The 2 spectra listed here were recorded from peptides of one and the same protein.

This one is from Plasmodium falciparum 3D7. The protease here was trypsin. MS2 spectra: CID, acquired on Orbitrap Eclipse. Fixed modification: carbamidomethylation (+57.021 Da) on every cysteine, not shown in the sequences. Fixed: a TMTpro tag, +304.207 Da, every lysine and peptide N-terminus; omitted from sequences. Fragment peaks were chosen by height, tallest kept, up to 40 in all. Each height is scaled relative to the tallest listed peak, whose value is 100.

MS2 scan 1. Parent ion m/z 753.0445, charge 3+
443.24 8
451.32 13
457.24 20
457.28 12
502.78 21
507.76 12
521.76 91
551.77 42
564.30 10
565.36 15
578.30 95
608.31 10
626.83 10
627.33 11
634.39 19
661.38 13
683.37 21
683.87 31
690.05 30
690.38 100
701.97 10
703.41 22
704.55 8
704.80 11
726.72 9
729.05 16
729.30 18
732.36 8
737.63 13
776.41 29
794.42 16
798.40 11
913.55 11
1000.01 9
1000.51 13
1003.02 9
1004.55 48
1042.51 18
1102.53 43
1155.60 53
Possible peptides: {"GLGEDHELPLCS[Phospho]NK": 0.99}
Identified fragments:
  451.32 y1 +K
  565.36 y2 +N
  732.36 y3 +S[Phospho]
  1102.53 y6 +PLC
  551.77 y6^2
  608.31 y7^2 +L
  661.38 b4
  776.41 b5 +D
  457.24 b6^2 +H
  1042.51 b7 +E
  521.76 b7^2
  1155.60 b8 +L
  578.30 b8^2
  626.83 b9^2 +P
  683.37 b10^2 +L
  634.39 y3-H3PO4
  794.42 y4-H3PO4
  1004.55 y6-H3PO4
  502.78 y6-H3PO4^2
  627.33 b9^2 isotope
  683.87 b10^2 isotope

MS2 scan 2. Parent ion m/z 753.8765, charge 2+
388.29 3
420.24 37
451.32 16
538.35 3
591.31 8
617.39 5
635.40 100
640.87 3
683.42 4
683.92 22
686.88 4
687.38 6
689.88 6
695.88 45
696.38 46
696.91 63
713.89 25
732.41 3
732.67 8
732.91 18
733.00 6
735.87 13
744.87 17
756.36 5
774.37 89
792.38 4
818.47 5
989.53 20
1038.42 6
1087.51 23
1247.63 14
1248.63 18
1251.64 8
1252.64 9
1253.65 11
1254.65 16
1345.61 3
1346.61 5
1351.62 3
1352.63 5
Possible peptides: {"DGNNS[Phospho]PSK": 0.99}
Identified fragments:
  451.32 y1 +K
  538.35 y2 +S
  635.40 y3 +P
  1087.51 y7
  420.24 b1 +D
  591.31 b3 +GN
  617.39 y3-H2O
  818.47 y5-H3PO4
  989.53 y7-H3PO4
  774.37 b5-H3PO4
  1038.42 b7-H2O
  744.87 precursor-H2O^2

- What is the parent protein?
  GYF domain-containing protein (PF3D7_0604500, C6KSP3).